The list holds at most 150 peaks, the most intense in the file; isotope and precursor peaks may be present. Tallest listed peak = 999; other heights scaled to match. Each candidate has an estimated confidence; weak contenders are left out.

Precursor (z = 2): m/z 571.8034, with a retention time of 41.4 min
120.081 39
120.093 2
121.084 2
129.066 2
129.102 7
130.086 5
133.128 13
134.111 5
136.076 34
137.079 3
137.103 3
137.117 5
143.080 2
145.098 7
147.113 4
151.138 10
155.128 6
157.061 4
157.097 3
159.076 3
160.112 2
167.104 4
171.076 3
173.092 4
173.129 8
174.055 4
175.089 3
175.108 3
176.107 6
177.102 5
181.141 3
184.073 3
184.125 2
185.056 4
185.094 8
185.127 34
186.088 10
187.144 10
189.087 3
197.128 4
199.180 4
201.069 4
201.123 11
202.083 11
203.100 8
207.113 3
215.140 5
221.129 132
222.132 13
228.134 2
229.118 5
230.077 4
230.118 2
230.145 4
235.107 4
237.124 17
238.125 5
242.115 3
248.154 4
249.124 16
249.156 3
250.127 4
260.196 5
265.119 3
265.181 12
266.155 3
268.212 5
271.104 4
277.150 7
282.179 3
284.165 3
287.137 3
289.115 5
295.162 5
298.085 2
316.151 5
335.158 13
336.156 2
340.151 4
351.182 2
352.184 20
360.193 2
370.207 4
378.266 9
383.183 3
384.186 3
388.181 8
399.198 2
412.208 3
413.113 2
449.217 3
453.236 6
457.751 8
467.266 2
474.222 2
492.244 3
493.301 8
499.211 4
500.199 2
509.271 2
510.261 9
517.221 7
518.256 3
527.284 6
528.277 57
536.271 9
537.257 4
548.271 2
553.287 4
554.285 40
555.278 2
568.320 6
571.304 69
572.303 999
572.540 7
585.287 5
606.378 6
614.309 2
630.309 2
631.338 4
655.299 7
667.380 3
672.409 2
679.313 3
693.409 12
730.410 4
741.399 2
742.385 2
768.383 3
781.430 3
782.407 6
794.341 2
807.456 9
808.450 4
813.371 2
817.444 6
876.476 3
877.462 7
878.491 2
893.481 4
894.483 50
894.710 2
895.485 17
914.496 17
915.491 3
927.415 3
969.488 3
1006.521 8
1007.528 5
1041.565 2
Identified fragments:
151.138	y1
265.181	y2
378.266	y3
606.378	y5
693.409	y6
807.456	y7
894.483	y8
249.124	b2
336.156	b3
133.128	y1-H2O
134.111	y1-NH3
248.154	y2-NH3
876.476	y8-H2O
877.462	y8-NH3
221.129	a2
271.104	int(SNS-H2O)
289.115	int(SNS)
316.151	int(SLD)
120.081	imm(F)
121.084	imm(F) isotope
222.132	a2 isotope
250.127	b2 isotope
895.485	y8 isotope
ID: TFSNSLDLNK[Label:2H(4)]
Posterior probability: 0.99
Mods: a SILAC label on K10
Formula: C49H75[2H]4N13O18
Precursor mass error: +0.5 ppm
Protein: Transcription termination factor 1, mitochondrial (MTERF1, Q99551)
Location: 203-212
Observed mass: 1141.592 Da

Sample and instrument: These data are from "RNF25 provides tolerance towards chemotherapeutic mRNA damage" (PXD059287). This sample is of Homo sapiens origin. Peptides were produced with trypsin as the protease. The fragmentation method was HCD, and the measurements were made on Q Exactive Plus.